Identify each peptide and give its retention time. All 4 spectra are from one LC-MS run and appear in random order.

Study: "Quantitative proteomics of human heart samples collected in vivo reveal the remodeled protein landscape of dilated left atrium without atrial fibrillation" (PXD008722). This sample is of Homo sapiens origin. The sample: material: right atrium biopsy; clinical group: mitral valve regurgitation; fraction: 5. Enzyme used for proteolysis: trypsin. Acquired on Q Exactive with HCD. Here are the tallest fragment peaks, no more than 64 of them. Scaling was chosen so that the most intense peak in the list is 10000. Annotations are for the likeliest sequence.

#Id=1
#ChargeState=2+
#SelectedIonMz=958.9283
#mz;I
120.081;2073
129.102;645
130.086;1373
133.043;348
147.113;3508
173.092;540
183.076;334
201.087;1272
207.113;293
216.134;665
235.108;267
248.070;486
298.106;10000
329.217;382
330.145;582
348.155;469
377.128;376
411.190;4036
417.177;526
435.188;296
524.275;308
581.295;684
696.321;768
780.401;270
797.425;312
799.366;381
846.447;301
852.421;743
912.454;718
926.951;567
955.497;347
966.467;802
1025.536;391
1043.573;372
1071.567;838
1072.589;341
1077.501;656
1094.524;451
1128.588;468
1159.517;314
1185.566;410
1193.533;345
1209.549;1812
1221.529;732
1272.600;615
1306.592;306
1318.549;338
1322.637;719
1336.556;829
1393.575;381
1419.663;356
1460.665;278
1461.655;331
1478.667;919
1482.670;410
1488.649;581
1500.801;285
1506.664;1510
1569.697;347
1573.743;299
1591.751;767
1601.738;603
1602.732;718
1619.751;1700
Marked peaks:
ion	m/z
y(1)	147.11
y(2)	298.11
y(3)	411.19
y(4)	524.28
y(5)	581.30
y(6)	696.32
y(7)	852.42
y(8)	966.47
y(9)	1094.52
y(10)	1209.55
y(11)	1322.64
y(12)	1482.67
y(13)	1569.70
b(2)	201.09
b(3)	348.16
b(4)	435.19
b(10)	1221.53
b(11)	1336.56
b(12)	1393.58
b(13)	1506.66
b(14)	1619.75
y(1)-18	129.10
y(1)-17	130.09
y(9)-17	1077.50
b(2)-18	183.08
b(3)-18	330.15
b(4)-18	417.18
b(11)-18	1318.55
b(13)-18	1488.65
b(14)-18	1601.74
b(14)-17	1602.73
a(2)	173.09
a(10)	1193.53
a(13)	1478.67
a(14)	1591.75
int FS-28	207.11
int FS	235.11
int SC[Carbamidomethyl]	248.07
immonium F	120.08
immonium C(cam)	133.04
Peptide call: EAFSC[Carbamidomethyl]IDQNRDGIIC[Trioxidation]K - probable, 90%
Elution time: 36.5 minutes

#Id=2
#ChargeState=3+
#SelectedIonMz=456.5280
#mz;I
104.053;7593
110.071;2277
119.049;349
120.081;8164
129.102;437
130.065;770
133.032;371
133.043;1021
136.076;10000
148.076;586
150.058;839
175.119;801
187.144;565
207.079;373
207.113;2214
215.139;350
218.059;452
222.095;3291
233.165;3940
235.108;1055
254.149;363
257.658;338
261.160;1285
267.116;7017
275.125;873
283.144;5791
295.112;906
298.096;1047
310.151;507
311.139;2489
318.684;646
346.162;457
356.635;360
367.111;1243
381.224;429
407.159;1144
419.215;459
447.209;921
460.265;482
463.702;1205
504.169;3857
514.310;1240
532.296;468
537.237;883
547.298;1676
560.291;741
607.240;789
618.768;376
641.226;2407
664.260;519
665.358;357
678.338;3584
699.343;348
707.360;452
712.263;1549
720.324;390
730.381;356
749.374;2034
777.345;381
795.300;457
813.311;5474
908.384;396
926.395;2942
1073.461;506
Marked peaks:
ion	m/z
y(1)	150.06
y(2)	207.08
y(3)	367.11
y(4)	504.17
y(5)	641.23
y(6)	712.26
y(6)^2+	356.64
y(7)	813.31
y(7)^2+	407.16
y(8)	926.40
y(8)^2+	463.70
y(9)	1073.46
y(9)^2+	537.24
y(10)^2+	618.77
b(2)	295.11
y(7)-18	795.30
y(8)-18	908.38
a(2)	267.12
int LT-28	187.14
int LT	215.14
int C[Carbamidomethyl]G	218.06
int FL-28	233.17
int FL	261.16
int HH	275.13
int YF-28	283.14
int HC[Carbamidomethyl]	298.10
int TAH	310.15
int YF	311.14
int AHH	346.16
int TAHH	447.21
immonium M	104.05
immonium H	110.07
immonium F	120.08
immonium C(cam)	133.04
immonium Y	136.08
Peptide call: MYFLTAHHC[Carbamidomethyl]GM - secure, 99%
Elution time: 34.4 minutes

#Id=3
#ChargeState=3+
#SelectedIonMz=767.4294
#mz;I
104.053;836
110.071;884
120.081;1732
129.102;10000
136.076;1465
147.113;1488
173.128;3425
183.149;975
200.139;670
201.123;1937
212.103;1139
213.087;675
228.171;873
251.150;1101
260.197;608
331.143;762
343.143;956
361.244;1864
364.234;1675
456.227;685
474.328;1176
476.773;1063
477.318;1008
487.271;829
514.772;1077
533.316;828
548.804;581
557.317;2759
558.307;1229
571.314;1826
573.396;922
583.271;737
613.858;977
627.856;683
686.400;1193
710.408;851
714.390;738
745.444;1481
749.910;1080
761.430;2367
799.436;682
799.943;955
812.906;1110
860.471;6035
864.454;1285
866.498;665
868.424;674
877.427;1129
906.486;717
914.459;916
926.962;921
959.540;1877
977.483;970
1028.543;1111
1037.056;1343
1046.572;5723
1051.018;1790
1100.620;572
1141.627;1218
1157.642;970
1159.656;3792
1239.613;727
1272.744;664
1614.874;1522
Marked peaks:
ion	m/z
y(1)	147.11
y(2)	260.20
y(3)	361.24
y(4)	474.33
y(5)	573.40
y(7)	745.44
y(8)	860.47
y(9)	959.54
y(10)	1046.57
y(11)	1159.66
y(12)	1272.74
y(15)	1614.87
y(20)^2+	1037.06
b(2)	228.17
b(5)	487.27
b(6)	558.31
b(7)	686.40
b(10)	1028.54
b(10)^2+	514.77
b(11)	1141.63
b(11)^2+	571.31
b(12)^2+	627.86
y(1)-18	129.10
p-18^3+	761.43
int IS-28	173.13
int AK	200.14
int IS	201.12
int PN	212.10
int AGMA	331.14
int PNM	343.14
int PNMI	456.23
immonium M	104.05
Peptide call: KVAGMAKPNMIISVN[Deamidated]GDVITIK - secure, 99%
Elution time: 48.0 minutes

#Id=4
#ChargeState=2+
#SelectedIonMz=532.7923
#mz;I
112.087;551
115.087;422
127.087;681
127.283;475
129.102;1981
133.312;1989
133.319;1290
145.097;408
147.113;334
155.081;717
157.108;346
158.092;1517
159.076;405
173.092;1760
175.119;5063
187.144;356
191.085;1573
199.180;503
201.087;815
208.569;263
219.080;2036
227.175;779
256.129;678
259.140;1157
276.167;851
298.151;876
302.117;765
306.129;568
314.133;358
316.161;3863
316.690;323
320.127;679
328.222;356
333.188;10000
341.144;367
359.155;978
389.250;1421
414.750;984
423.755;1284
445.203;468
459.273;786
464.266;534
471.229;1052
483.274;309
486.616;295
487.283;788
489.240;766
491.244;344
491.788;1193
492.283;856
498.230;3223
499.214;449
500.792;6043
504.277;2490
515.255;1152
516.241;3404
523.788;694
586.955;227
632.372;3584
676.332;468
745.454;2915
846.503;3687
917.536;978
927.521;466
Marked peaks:
ion	m/z
y(1)	175.12
y(2)	276.17
y(3)	389.25
y(4)	504.28
y(5)	632.37
y(5)^2+	316.69
y(6)	745.45
y(7)	846.50
y(7)^2+	423.76
y(8)	917.54
y(8)^2+	459.27
b(2)	219.08
b(3)	320.13
b(6)	676.33
y(1)-18	157.11
y(1)-17	158.09
y(2)-17	259.14
y(7)-18^2+	414.75
b(2)-64	155.08
b(3)-64	256.13
b(3)-18	302.12
a(2)	191.09
p-64^2+	500.79
p-18^2+	523.79
immonium R-17	112.09
Peptide call: M[Oxidation]ATLKDITR - secure, 99%
Elution time: 18.8 minutes